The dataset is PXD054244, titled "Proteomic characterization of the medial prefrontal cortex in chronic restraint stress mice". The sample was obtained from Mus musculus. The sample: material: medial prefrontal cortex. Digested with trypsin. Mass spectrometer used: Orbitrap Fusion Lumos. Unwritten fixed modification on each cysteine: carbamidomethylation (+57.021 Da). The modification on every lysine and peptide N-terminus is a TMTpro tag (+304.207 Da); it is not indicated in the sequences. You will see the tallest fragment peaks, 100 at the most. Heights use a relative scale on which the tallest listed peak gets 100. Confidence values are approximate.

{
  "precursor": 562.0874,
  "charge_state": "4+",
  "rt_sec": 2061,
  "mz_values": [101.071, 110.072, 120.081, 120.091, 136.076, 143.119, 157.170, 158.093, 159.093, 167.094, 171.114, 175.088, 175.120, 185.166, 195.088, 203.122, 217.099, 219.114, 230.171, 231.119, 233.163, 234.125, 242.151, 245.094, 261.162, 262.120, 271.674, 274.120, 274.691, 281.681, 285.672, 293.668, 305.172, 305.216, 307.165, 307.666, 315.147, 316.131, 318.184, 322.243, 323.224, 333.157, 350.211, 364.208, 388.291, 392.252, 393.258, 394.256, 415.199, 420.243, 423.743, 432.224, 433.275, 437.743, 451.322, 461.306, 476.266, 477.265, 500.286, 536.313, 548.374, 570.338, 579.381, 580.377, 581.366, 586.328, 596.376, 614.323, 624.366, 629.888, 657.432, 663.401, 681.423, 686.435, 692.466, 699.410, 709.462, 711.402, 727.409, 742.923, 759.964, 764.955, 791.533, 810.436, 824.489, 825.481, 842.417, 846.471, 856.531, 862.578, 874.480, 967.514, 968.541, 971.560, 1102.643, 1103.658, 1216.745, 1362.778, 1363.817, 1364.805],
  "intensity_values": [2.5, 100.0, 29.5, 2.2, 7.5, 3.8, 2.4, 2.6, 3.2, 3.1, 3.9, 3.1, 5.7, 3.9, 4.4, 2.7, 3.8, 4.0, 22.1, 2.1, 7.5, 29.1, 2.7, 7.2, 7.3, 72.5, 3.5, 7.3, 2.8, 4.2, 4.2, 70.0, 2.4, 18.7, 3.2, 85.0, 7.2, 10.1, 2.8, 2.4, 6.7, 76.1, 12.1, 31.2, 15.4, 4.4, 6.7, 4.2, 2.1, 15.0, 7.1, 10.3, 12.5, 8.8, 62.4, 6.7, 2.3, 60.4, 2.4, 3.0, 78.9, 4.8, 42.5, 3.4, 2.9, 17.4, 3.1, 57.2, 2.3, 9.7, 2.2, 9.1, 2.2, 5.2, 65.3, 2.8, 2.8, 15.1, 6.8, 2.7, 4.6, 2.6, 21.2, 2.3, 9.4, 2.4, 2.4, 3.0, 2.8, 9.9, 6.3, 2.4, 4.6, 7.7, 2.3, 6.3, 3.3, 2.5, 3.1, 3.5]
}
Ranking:
1. DGHLFIYKDPK	0.99
Mass error: +5.2 ppm; Neutral mass: 2244.320 Da; Order taken from the database: Y7-K8
Fragment assignments: {"110.072": "H immonium", "120.081": "F immonium", "136.076": "Y immonium", "167.094": "int GH-CO", "195.088": "int GH", "261.162": "int LF", "274.691": "y2²⁺", "305.216": "cleaved tag", "307.666": "b3²⁺", "364.208": "b4²⁺", "392.252": "a1", "420.243": "b1", "437.743": "b5²⁺", "451.322": "y1", "477.265": "b2", "548.374": "y2", "586.328": "a3", "596.376": "int YK", "614.323": "b3", "629.888": "y5²⁺", "663.401": "y3", "686.435": "y6²⁺", "699.410": "a4", "709.462": "int IYK", "711.402": "int YKD", "727.409": "b4", "759.964": "y7²⁺", "824.489": "int IYKD", "856.531": "int FIYK", "874.480": "b5"}